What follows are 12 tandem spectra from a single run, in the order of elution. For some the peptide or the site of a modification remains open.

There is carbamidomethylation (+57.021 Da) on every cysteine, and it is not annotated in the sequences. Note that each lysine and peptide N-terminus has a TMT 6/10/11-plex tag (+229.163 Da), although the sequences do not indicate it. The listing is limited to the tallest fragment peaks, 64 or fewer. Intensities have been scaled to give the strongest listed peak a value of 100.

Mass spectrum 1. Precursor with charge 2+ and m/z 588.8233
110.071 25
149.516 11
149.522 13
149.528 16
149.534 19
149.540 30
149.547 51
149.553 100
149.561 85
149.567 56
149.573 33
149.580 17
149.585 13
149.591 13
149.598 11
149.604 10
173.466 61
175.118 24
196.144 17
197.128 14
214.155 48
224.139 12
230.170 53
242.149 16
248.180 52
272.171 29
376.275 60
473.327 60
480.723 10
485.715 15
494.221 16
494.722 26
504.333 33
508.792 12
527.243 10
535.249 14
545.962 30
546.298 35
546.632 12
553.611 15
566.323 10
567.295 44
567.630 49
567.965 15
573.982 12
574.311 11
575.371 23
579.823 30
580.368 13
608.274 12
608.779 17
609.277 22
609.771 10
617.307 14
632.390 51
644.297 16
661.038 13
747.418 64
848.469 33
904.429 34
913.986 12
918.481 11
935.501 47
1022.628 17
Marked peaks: no ion series assigned
Suggested sequence: unknown

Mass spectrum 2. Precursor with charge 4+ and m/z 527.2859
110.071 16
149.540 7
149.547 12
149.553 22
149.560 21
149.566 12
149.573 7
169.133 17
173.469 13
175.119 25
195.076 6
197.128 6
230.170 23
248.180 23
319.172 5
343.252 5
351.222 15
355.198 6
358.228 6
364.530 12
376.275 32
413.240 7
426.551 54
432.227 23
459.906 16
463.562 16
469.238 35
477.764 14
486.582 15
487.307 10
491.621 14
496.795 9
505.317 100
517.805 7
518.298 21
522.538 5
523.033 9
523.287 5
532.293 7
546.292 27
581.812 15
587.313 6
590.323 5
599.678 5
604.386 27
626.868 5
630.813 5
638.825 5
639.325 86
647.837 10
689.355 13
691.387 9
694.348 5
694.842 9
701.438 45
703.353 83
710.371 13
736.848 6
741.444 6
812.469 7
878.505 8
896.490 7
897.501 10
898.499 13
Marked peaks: y1 +K (376.28); y2 +E (505.32); y3 +V (604.39); y4 +P (701.44); y4^2+ (351.22); b1 +Q (358.23); b5^2+ (413.24); b6^2+ +E (477.76); b7^2+ +H (546.29); b7^3+ (364.53); b8^2+ +A (581.81); b9^2+ +D (639.33); b9^3+ (426.55); b10^2+ +Q (703.35); b10^3+ (469.24); y2-H2O (487.31); y5-NH3 (812.47); b9-NH3^2+ (630.81); b10-H2O^2+ (694.35); b10-NH3^2+ (694.84); parent-NH3^4+ (523.03); internal PV-CO (169.13); internal PV (197.13); imm. H (110.07); whole tag (230.17); parent-NH3^4+ isotope (523.29)
Suggested sequence: QPVRDEHADQPVEK
Match confidence: fairly high
Monoisotopic mass: 2105.1271 Da

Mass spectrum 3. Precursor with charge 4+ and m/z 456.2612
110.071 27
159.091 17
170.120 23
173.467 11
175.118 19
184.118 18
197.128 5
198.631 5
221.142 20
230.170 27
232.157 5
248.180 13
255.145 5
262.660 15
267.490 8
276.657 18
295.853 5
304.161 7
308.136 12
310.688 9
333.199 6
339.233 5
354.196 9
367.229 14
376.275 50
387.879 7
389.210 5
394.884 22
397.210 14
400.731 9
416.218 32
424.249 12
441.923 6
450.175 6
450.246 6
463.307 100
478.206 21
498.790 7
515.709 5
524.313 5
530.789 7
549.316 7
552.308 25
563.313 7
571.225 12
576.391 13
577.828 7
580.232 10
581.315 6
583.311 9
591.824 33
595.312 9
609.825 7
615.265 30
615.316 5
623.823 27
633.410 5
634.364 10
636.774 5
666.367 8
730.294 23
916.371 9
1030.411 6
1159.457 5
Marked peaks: y1 +K (376.28); y2 +S (463.31); y2^2+ (232.16); y3 +L (576.39); y4 +G (633.41); b4^2+ (400.73); b4^3+ (267.49); b6^2+ +IM[+15.9949] (530.79); b6^3+ (354.20); b7^2+ +E (595.31); b7^3+ (397.21); b8^2+ +G (623.82); b8^3+ (416.22); whole tag (230.17)
Suggested sequence: RREEIM[+15.9949]EGLSK
Match confidence: medium

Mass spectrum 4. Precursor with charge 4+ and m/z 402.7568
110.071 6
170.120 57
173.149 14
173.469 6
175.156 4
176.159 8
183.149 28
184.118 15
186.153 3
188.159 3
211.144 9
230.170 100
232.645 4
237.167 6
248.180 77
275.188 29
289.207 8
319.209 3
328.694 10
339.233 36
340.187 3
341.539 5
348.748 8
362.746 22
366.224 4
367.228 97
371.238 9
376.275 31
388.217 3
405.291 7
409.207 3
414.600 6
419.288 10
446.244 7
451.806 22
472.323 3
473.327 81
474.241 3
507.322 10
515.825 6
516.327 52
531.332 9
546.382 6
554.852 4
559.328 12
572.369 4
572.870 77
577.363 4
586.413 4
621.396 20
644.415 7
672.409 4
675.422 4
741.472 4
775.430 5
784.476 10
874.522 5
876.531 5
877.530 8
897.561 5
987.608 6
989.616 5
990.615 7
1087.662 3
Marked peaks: no ion series assigned
Suggested sequence: none found

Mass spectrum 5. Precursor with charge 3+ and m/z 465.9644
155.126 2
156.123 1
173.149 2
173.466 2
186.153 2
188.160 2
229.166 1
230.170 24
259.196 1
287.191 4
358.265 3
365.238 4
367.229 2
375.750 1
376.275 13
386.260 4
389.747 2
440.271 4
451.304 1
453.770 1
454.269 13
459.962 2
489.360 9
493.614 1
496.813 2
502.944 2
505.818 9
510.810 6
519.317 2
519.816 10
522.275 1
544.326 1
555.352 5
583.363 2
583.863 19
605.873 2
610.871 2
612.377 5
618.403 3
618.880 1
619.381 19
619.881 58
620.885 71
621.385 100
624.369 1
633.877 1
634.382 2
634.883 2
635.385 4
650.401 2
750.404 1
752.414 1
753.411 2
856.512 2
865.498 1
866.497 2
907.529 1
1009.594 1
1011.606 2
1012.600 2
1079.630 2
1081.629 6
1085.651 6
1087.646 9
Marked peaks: y1 +K (376.28); y2 +I (489.36); y6^2+ (505.82); y7^2+ +V (555.35); b1 +G (287.19); b2 +V (386.26); b6 (907.53); b6^2+ (454.27); b7^2+ +I (510.81); y5-H2O^2+ (440.27); y6-H2O^2+ (496.81); a1 (259.20); a2 (358.27); parent-H2O^3+ (459.96); whole tag (230.17)
Suggested sequence: GVIHRDIK
Match confidence: very low

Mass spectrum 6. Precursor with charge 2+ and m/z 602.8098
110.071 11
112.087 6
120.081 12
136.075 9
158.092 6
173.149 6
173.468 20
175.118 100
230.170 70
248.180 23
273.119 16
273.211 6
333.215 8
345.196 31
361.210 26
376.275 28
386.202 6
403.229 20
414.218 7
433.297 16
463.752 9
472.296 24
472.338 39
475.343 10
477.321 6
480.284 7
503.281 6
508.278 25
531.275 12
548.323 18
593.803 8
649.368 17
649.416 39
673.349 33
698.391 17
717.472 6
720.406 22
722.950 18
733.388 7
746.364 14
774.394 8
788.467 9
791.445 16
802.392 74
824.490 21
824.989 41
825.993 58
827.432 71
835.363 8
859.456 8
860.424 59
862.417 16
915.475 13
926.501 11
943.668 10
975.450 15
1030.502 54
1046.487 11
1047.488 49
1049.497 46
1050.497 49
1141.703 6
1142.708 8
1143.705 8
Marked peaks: y1 +R (175.12); y3 +ID (403.23); y7 (860.42); b1 +D (345.20); b2 +W (531.28); b4 +AA (673.35); b5 +E (802.39); b6 +I (915.48); b7 +D (1030.50); y1-NH3 (158.09); y2-NH3 (273.12); y3-NH3 (386.20); a2 (503.28); a5 (774.39); parent-H2O^2+ (593.80); imm. R-NH3 (112.09); whole tag (230.17)
Suggested sequence: DWAAEIDR
Match confidence: medium

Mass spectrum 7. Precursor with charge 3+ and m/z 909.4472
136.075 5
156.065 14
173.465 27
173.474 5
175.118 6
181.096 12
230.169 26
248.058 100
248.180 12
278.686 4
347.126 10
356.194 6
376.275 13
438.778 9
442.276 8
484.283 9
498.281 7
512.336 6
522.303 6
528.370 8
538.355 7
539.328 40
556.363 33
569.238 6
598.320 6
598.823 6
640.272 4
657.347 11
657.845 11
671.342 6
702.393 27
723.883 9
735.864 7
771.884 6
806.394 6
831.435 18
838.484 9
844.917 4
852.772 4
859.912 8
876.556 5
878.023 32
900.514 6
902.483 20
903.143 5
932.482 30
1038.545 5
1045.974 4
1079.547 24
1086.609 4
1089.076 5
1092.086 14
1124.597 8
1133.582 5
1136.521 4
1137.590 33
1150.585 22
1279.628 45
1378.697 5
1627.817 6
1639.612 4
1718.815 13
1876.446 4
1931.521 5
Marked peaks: no ion series assigned
Suggested sequence: no confident match

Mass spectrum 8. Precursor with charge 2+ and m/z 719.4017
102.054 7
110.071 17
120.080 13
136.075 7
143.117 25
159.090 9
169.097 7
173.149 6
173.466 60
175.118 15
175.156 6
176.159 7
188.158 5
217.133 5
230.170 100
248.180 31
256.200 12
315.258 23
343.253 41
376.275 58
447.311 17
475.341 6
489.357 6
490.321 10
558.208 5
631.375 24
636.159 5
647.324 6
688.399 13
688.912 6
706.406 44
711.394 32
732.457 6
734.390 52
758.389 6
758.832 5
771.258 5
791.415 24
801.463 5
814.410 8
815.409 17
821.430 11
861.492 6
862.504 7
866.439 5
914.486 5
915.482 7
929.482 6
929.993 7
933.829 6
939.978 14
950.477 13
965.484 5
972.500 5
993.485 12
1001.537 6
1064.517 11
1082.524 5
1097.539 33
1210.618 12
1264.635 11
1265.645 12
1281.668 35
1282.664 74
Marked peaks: no ion series assigned
Suggested sequence: unidentified

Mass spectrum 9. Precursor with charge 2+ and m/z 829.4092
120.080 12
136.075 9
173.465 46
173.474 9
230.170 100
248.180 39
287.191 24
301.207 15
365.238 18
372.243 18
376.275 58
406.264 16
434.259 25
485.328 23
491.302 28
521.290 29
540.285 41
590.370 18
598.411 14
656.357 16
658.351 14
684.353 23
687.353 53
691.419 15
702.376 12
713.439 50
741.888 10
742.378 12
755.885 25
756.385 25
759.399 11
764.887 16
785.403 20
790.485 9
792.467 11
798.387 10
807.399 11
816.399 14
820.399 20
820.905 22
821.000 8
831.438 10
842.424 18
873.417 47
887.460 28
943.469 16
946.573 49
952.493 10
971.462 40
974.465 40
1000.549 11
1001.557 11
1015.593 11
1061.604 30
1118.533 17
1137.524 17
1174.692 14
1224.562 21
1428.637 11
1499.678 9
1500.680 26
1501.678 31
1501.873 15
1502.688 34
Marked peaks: no ion series assigned
Suggested sequence: no reliable match

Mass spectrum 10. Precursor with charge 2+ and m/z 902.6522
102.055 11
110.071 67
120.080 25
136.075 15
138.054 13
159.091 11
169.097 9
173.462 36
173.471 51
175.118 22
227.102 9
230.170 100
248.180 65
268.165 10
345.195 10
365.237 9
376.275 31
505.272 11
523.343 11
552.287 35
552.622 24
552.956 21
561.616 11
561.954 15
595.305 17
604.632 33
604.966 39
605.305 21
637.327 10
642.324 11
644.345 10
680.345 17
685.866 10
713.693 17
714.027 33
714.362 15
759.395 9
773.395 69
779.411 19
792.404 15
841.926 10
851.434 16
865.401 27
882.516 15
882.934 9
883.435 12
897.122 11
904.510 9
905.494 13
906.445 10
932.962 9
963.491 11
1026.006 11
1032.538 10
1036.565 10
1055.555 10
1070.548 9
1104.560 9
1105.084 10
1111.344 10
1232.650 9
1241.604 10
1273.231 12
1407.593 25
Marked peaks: no ion series assigned
Suggested sequence: unassigned

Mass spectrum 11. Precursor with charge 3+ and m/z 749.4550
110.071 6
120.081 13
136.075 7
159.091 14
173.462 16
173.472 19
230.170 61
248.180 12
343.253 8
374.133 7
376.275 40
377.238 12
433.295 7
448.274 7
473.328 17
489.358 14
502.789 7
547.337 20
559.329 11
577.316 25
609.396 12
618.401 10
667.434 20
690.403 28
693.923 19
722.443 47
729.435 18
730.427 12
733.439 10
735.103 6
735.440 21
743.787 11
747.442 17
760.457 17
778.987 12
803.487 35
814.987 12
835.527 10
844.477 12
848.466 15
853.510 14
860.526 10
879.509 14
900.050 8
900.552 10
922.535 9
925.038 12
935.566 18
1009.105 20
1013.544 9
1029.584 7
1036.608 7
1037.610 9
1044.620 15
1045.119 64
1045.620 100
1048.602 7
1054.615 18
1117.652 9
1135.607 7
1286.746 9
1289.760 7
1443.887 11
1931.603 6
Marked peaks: no ion series assigned
Suggested sequence: unknown

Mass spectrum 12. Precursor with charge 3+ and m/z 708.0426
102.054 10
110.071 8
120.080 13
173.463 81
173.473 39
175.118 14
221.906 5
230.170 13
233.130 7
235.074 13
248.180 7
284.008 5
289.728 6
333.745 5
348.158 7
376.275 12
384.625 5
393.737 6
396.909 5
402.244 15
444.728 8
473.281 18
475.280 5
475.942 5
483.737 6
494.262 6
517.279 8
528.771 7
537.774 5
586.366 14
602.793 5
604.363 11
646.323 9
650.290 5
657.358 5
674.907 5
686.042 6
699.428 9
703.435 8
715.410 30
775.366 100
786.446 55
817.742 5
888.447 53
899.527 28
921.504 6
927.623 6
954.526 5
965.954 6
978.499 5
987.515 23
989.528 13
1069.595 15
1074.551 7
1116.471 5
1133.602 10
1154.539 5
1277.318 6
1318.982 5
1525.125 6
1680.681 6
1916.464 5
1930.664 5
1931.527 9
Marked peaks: no ion series assigned
Suggested sequence: not identified
Some peaks fit a peptide that may have been co-isolated: DTAEEIVSM[+15.9949]LAELAGAVR [z=3] - y1 (175.12); y4 (402.24); y5 (473.28); b3 (517.28); y6 (586.37); b4 (646.32); y7 (715.41); b5 (775.37); y8 (786.45); b6 (888.45); y9 (899.53); b7 (987.52); b8 (1074.55); y11 (1133.60)

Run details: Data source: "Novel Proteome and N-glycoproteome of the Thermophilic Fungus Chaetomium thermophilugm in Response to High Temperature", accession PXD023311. The material is from Thermochaetoides thermophila. Conditions of this sample: strain: CGMCC 3.17990; material: mycelium; medium: CCM medium; time: 3 days growth; temperature: 30, 50 and 55 °C mixed in one TMT set; fraction: 3. Proteolytic enzyme: trypsin. Fragmentation by HCD; spectra measured on Q Exactive Plus.